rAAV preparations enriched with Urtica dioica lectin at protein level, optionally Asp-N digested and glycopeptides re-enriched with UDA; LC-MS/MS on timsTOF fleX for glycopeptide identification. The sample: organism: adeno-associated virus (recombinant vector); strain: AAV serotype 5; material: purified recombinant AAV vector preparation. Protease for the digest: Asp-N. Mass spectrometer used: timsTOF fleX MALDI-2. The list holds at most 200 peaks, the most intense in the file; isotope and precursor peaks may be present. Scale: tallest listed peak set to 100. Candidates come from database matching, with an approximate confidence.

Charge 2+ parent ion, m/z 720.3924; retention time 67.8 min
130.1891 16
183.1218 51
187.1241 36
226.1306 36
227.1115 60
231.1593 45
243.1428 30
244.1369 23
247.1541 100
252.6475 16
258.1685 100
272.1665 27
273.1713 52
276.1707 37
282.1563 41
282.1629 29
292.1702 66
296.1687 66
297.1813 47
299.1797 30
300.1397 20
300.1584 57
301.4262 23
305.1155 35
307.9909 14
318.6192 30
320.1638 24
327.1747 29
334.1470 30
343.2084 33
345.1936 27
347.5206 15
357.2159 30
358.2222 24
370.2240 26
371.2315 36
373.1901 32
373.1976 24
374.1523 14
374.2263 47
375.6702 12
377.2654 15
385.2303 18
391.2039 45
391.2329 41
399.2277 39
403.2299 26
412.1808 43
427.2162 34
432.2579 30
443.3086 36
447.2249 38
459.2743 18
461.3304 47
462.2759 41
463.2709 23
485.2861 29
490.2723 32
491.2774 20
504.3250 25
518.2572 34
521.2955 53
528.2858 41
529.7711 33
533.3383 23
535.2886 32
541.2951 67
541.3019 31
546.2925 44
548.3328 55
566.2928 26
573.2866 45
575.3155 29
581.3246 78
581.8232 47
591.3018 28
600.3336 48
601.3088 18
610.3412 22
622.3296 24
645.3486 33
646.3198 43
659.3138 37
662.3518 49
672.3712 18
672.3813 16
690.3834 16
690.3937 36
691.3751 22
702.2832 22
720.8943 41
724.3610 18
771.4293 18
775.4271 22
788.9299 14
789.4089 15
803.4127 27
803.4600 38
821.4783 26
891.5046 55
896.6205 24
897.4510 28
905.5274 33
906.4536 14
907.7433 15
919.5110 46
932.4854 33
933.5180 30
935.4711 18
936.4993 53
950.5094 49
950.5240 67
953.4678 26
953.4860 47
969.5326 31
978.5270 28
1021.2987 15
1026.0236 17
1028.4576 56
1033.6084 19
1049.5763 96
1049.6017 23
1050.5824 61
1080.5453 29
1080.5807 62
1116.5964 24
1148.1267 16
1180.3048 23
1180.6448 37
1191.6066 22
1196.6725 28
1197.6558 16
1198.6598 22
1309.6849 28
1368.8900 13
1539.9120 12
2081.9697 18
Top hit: DKFVEGLYKVEL - probable
Molecular formula: C68H106N14O20; Precursor error: -0.4 ppm; Explained intensity: 19%; Backbone bonds with an ion: 6 of 11
Matched peaks: 373.19 is b3-18, 374.23 is y6-17^2+, 391.20 is b3, 462.28 is a4, 490.27 is b4, 491.28 is b4 isotope, 581.32 is b10-18^2+, 581.82 is b10-18^2+ isotope, 601.31 is b5-18, 646.32 is b11-17^2+, 659.31 is b6-17, 789.41 is b7, 803.46 is y7-18, 821.48 is y7, 933.52 is y8-17, 935.47 is b8-17, 950.52 is y8, 1049.58 is y9, 1050.58 is y9 isotope, 1080.58 is b9, 1196.67 is y10